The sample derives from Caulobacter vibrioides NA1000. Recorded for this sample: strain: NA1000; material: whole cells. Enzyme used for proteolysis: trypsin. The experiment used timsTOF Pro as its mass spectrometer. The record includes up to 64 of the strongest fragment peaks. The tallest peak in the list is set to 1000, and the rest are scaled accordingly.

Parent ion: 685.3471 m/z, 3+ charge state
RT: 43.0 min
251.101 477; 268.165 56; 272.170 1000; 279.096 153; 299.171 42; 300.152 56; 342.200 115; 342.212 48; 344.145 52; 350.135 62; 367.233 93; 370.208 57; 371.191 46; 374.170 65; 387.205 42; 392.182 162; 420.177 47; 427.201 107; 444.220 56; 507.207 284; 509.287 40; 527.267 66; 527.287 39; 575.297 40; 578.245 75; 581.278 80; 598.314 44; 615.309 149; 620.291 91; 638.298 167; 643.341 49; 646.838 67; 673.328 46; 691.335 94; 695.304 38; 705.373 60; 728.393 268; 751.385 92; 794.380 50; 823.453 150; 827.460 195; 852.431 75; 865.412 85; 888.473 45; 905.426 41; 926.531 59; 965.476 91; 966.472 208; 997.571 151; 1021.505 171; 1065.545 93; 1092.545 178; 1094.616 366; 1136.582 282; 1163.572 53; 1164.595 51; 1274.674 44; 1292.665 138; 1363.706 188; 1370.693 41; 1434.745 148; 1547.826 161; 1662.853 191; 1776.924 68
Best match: DYLDLAAGVAVNTLGHGDPR, probability 99%
Mods: none | Matched intensity: 58% | Bonds covered: 15 of 19 | Source protein: Acetylornithine aminotransferase 1 (argD1, Q9AAL3) | Species: Caulobacter vibrioides | Measured neutral mass: 2053.019 Da
Annotation: 272.170 y2 | 251.101 a2 | 507.207 b4 | 1136.582 y11 | 966.472 y9 | 1662.853 y17 | 1363.706 y14 | 638.298 y6 | 392.182 b3 | 1547.826 y16 | 279.096 b2 | 1434.745 y15 | 1292.665 y13 | 342.200 int LDL | 691.335 b6 | 1065.545 y10 | 751.385 y7 | 620.291 b5 | 581.278 y5 | 852.431 y8 | 646.838 y13++ | 374.170 b3-H2O | 444.220 y4 | 371.191 int DLAA | 888.473 y18++ | 1274.674 y13-H2O | 299.171 int AAGV
Another precursor seems to contribute: EFPAVVLLDDPR (2+), giving 615.309 y5 | 643.341 b6 | 728.393 y6 | 827.460 y7 | 926.531 y8 | 997.571 y9 | 1094.616 y10